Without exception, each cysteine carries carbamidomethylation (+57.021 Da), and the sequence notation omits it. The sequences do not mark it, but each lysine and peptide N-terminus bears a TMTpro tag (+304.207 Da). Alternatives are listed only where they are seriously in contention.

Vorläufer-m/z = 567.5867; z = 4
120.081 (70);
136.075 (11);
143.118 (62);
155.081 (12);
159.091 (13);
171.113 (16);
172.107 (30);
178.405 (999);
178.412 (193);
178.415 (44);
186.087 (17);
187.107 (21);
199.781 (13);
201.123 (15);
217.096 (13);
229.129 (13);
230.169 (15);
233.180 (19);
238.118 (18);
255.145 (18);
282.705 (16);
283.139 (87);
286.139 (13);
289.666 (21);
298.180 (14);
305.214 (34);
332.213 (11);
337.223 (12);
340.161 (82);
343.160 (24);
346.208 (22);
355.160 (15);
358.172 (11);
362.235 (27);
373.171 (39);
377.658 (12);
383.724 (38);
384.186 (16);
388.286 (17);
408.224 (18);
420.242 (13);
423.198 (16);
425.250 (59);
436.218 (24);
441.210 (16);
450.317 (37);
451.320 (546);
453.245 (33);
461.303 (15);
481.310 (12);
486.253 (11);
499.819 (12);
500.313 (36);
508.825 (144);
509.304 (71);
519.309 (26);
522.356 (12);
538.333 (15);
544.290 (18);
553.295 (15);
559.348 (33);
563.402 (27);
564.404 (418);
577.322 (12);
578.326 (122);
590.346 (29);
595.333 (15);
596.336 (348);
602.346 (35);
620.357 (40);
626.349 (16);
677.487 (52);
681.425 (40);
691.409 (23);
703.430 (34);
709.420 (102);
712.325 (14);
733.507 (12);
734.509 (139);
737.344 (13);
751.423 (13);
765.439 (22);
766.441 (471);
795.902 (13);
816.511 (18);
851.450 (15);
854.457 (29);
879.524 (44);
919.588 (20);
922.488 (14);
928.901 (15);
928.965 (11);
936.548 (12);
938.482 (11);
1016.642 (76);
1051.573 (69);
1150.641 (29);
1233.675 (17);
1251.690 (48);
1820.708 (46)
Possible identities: {"GFSIGIGDVTPGQGLLK": "firm"}
Modified residues: only the fixed ones
Monoisotopic mass: 2266.3182 Da
Share of listed intensity explained: 59%
Bond coverage: 15 of 16
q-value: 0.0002
Protein: DNA-directed RNA polymerase III subunit RPC1 (POLR3A, O14802)
Location: 695-711
Protein's organism: Homo sapiens
Order taken from the database: G12-Q13
Ion assignments:
120.081,immonium F
143.118,internal-IG-CO
155.081,internal-PG
171.113,internal-IG
186.087,internal-GQ
201.123,internal-SI
282.705,y2 2+
283.139,internal-PGQ
286.139,internal-IGD
305.214,whole tag
340.161,internal-PGQG
343.160,internal-GIGD
362.235,b1
373.171,internal-GDVT
384.186,internal-TPGQ
451.320,y1
453.245,internal-PGQGL
481.310,a2
500.313,y7-NH3 2+
508.825,y7 2+
509.304,b2
559.348,y8 2+
564.404,y2
578.326,b3-H2O
596.336,b3
677.487,y3
681.425,a4
691.409,b4-H2O
709.420,b4
734.509,y4
766.441,b5
879.524,b6
919.588,y6
936.548,b7
1016.642,y7
1051.573,b8
1150.641,b9
1233.675,b10-H2O
1251.690,b10

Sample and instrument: In terms of species, the sample is from Homo sapiens. The peptides come from proteins digested with trypsin. Mass spectrometer: Orbitrap Fusion Lumos. Fragmentation method: HCD.